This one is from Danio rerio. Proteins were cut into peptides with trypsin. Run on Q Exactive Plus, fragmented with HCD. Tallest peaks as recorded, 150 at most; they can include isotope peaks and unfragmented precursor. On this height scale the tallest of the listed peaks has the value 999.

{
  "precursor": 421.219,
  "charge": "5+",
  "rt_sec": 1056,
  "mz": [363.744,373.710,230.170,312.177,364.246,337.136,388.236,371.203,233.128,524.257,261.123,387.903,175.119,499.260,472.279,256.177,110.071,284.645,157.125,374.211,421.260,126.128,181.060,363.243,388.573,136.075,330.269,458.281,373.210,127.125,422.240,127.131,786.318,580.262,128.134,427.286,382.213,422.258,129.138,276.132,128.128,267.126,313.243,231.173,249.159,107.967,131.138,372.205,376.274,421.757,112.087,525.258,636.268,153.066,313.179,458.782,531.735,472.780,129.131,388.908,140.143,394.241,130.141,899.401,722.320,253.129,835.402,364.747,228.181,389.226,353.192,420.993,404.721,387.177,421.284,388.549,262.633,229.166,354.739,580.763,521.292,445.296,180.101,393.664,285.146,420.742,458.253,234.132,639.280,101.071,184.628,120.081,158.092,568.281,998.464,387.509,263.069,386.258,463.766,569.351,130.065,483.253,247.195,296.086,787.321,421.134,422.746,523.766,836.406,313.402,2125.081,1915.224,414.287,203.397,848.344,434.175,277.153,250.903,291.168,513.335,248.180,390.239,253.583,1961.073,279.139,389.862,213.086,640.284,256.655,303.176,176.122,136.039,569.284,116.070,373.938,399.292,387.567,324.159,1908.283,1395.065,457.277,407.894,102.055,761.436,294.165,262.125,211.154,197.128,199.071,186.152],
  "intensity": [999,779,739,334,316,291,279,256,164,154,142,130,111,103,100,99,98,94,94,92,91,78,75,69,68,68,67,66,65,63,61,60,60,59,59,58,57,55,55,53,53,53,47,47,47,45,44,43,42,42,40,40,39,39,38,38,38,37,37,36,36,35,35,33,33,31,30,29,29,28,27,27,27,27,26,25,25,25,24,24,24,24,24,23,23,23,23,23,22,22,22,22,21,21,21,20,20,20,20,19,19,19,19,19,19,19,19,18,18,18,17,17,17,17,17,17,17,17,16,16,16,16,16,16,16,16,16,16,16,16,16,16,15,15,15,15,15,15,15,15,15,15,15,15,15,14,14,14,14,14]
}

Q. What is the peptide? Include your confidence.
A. RVDQSK(+229.16)PYIM(+15.99)DPDHR
Confidence: 0.99

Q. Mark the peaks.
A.
175.12 → y1
312.18 → y2
524.26 → y4
262.63 → y4 2+
639.28 → y5
786.32 → y6
393.66 → y6 2+
899.40 → y7
531.74 → y8 2+
580.26 → y9 2+
387.18 → y9 3+
256.18 → b2
371.20 → b3
499.26 → b4
472.28 → b6 2+
158.09 → y1-NH3
294.17 → y2-H2O
722.32 → y6-CH4SO
835.40 → y7-CH4SO
998.46 → y8-CH4SO
120.08 → b2-NH3 2+
353.19 → b3-H2O
568.28 → b5-H2O
284.65 → b5-H2O 2+
463.77 → b6-NH3 2+
228.18 → a2
636.27 → int PYIM(+15.99)D
101.07 → immonium Q
110.07 → immonium H
112.09 → immonium R-NH3
136.08 → immonium Y
230.17 → whole tag
126.13 → reporter ion
127.13 → reporter ion
127.13 → reporter ion
128.13 → reporter ion
128.13 → reporter ion
129.13 → reporter ion
129.14 → reporter ion
130.14 → reporter ion
131.14 → reporter ion
176.12 → y1 iso1
231.17 → whole tag iso1
285.15 → b5-H2O 2+ iso1
313.18 → y2 iso1
372.21 → b3 iso1
387.51 → y9 3+ iso1
472.78 → b6 2+ iso1
525.26 → y4 iso1
569.28 → b5-H2O iso1
580.76 → y9 2+ iso1
640.28 → y5 iso1
787.32 → y6 iso1
836.41 → y7-CH4SO iso1

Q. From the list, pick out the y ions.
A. y1, y2, y4, y5, y6, y7, y8 and y9.

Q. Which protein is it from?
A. AP-3 complex subunit beta-1 isoform X1 (ap3b1a, A0AC58ICB1), residues 295 to 309.

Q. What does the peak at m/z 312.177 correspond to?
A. m/z 312.177: y2, the last 2 residues (HR), charge 1+.

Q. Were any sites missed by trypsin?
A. Missed sites: 1, after R1.